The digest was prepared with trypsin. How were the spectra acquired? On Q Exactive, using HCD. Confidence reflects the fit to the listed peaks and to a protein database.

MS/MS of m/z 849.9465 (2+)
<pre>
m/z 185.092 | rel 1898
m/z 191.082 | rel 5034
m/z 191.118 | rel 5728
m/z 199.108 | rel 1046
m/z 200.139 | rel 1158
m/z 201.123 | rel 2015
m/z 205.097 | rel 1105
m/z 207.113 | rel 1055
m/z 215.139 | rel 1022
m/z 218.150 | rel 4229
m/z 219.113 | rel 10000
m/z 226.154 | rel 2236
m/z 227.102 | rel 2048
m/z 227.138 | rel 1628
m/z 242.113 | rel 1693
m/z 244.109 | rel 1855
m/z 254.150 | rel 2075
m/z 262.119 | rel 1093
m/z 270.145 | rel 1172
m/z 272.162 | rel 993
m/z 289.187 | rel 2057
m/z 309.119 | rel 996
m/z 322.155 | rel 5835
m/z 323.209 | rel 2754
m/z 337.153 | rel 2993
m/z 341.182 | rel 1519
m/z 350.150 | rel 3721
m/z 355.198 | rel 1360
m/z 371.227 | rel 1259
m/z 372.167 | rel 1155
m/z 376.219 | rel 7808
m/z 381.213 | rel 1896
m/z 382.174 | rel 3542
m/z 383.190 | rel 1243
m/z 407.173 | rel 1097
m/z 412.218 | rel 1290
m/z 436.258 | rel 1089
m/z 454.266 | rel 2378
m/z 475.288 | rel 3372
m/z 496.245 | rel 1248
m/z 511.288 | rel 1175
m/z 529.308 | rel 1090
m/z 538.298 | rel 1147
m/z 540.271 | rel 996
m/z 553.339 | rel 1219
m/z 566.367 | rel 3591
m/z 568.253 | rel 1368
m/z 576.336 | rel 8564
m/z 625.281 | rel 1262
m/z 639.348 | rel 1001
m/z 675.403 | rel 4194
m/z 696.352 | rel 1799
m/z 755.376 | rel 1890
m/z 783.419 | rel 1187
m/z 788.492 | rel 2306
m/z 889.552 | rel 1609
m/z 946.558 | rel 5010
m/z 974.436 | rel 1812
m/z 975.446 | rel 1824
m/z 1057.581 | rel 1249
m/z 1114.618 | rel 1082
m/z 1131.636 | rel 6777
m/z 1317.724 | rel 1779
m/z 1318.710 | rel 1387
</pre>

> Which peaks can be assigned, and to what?
219.113 b2, 576.336 y6, 376.219 y4, 1131.636 y12, 322.155 int YW-CO, 191.118 a2, 946.558 y10, 218.150 y2, 675.403 y7, 350.150 int YW, 382.174 b3, 475.288 y5, 788.492 y8, 289.187 y3, 201.123 y2-NH3, 244.109 int WG, 1317.724 y13, 568.253 b4, 625.281 b5, 371.227 int GTLV, 1057.581 y11-NH3, 200.139 y2-H2O, 372.167 int WGQ, 407.173 int YWG, 1114.618 y12-NH3, 215.139 int TL, 272.162 y3-NH3

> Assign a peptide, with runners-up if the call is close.
#1 FAYWGQGTLVTVSAAK | 0.99